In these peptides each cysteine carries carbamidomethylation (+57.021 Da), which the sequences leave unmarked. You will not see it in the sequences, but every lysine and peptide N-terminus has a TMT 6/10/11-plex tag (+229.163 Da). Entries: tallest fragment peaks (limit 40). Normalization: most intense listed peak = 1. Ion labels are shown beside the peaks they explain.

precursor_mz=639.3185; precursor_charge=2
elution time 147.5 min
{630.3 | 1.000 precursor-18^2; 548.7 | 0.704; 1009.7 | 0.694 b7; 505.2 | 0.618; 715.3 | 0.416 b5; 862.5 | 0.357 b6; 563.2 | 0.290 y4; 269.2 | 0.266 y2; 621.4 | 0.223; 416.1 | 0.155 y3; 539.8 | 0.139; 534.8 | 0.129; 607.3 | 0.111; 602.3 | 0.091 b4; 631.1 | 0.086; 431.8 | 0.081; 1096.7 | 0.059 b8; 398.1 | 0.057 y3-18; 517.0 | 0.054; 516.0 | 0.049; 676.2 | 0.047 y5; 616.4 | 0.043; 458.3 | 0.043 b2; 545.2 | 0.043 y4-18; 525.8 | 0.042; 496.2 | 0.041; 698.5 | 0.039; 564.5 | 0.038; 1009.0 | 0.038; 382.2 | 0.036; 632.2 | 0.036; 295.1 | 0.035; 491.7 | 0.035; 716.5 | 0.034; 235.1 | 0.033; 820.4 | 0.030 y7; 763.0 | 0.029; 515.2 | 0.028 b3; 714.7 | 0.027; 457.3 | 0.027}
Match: DLGSIFM(ox)SY, firm
Modifications: oxidation on M7
Elemental formula: C55[13C]4H89N10[15N]O18S
Theoretical neutral mass: 1276.6212 Da
Share of listed intensity explained: 57%

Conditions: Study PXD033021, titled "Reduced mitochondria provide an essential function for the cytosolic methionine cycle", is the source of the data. Material from Paratrimastix pyriformis was analysed. Enzymatic digestion was performed using trypsin. Data were collected with CID fragmentation on Orbitrap Fusion. The fragment scans are low resolution (about ±0.5 m/z).